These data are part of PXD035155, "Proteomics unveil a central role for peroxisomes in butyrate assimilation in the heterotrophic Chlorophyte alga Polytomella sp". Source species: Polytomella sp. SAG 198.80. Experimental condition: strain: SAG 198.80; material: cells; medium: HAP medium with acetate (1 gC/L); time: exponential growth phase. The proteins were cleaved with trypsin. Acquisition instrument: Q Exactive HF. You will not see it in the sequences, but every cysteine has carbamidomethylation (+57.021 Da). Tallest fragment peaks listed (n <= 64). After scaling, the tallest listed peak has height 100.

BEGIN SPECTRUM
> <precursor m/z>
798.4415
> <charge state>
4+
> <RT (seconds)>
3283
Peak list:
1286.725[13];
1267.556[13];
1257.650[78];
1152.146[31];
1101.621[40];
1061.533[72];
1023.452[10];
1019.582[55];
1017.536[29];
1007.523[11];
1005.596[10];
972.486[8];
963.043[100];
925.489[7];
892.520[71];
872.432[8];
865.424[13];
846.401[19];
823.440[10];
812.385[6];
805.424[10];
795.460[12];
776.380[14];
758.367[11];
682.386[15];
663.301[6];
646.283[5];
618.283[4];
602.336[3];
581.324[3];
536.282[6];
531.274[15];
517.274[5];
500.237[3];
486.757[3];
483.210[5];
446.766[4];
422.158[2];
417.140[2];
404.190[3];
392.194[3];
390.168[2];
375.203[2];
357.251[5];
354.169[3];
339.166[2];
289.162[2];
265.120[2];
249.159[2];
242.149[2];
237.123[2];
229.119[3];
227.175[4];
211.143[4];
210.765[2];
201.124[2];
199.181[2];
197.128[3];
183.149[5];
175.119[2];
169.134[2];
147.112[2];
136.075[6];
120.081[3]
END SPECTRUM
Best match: QLEEYLLTYLGTVRPQPSPLPITSHPLK
Chance of being right: 90%
Lower-ranked matches: -
PTMs: none
Elemental formula: C148H236N36O42
Error: -2.2 ppm
Bonds covered: 13 of 27
Neutral mass: 3189.737 Da
Peak identities:
m/z 963.043: y18^2
m/z 892.520: y8
m/z 1019.582: y19^2
m/z 682.386: y6
m/z 776.380: b6
m/z 1286.725: y12
m/z 795.460: y7
m/z 758.367: b6-18
m/z 1005.596: y9
m/z 972.486: b8-18
m/z 872.432: b7-17
m/z 136.075: Y immonium
m/z 663.301: b5
m/z 536.282: internal PITSH
m/z 357.251: y3
m/z 646.283: b5-17
m/z 483.210: b4-17
m/z 183.149: internal PL-28
m/z 446.766: y8^2
m/z 227.175: internal LL
m/z 211.143: internal PL
m/z 354.169: b3-17
m/z 500.237: b4
m/z 237.123: internal TY-28
m/z 199.181: internal LL-28
m/z 265.120: internal TY
m/z 242.149: b2
m/z 147.112: y1
m/z 201.124: internal TV